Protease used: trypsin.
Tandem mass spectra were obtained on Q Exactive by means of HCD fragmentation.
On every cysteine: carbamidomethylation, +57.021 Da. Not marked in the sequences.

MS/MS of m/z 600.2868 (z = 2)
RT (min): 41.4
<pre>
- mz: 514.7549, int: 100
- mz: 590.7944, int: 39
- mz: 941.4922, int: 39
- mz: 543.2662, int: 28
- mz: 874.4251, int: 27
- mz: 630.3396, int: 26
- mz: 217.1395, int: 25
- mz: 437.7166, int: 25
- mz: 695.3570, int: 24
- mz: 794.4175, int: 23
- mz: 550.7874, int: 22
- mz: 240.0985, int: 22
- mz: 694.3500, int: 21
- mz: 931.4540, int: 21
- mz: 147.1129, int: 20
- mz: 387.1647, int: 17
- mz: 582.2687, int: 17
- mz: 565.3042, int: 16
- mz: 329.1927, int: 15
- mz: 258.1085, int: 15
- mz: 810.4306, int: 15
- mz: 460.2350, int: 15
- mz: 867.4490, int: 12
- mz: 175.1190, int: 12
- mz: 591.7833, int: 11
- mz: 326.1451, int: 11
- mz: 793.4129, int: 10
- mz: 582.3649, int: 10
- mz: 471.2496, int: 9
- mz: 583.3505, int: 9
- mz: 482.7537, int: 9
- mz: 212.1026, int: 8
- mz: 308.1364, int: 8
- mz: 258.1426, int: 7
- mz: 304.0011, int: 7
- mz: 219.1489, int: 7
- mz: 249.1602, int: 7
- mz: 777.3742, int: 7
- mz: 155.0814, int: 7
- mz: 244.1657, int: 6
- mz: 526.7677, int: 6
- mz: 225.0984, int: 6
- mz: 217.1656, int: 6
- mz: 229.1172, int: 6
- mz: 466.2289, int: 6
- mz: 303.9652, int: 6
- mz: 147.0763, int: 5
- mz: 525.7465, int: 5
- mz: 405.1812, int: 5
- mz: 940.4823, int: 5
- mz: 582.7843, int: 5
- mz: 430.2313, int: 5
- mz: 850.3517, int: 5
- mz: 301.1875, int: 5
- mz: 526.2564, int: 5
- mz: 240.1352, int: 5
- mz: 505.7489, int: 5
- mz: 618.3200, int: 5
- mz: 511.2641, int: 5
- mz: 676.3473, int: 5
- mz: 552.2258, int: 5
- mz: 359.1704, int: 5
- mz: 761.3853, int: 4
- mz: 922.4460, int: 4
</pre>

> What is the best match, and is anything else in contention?
GGGPGPM[+15.9949]GLMGPR - 0.99

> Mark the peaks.
514.7549 y10^2 | 543.2662 y11^2 | 874.4251 y8 | 630.3396 y6 | 437.7166 y8^2 | 931.4540 y9 | 329.1927 y3 | 810.4306 y8-CH4SO | 460.2350 y4 | 867.4490 y9-CH4SO | 175.1190 y1 | 326.1451 b5 | 482.7537 y10-CH4SO^2 | 212.1026 internal GGP | 308.1364 b5-H2O | 777.3742 y7 | 466.2289 y9^2 | 511.2641 y11-CH4SO^2 | 552.2258 b7-H2O

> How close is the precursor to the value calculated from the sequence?
Expected m/z 600.2866; deviation +0.3 ppm.